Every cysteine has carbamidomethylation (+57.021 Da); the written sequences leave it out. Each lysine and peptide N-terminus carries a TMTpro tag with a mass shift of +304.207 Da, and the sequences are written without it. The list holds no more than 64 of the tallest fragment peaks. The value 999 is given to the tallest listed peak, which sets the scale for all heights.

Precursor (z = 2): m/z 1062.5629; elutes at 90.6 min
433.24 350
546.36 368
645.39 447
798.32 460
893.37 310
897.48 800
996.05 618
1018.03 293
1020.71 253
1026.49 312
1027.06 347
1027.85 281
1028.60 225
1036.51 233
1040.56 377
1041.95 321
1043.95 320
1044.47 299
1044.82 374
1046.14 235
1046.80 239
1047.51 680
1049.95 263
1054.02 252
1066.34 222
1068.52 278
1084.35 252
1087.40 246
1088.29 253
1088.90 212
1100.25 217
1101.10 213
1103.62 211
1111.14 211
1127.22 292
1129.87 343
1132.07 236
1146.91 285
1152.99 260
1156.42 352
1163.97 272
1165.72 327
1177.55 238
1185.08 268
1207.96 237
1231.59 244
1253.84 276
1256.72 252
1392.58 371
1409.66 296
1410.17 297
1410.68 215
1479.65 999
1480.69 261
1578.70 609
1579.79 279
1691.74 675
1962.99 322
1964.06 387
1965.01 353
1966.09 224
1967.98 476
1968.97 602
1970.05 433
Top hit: QIVSSQNGLSAWTSWR
Confidence in the match: strong
PTMs: only the fixed ones; Molecular formula: C88[13C]7H147N25[15N]2O28; Theoretical neutral mass: 2123.1084 Da; Mass error: +1.3 ppm; Backbone bonds with an ion: 6 of 15; Protein: Lysozyme E (SPACA5, F7FWH5); Residues: 117-132; Organism: Macaca mulatta; Order not shown by the fragments: S5-Q6, N7-L9, S10-R16
Explained peaks:
y7: 893.37
y10: 1177.55
y12: 1392.58
y13: 1479.65
y14: 1578.70
y15: 1691.74
b1: 433.24
b2: 546.36
b3: 645.39
b9: 1231.59
b7-NH3: 1044.47
y13 M+1: 1480.69
y14 M+1: 1579.79

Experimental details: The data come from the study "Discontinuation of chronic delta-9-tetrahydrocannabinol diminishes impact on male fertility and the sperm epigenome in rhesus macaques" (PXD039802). The origin of the sample is Macaca mulatta. Digested with trypsin. Data acquired on Orbitrap Fusion. MS2 resolution: low (0.5 m/z tolerance).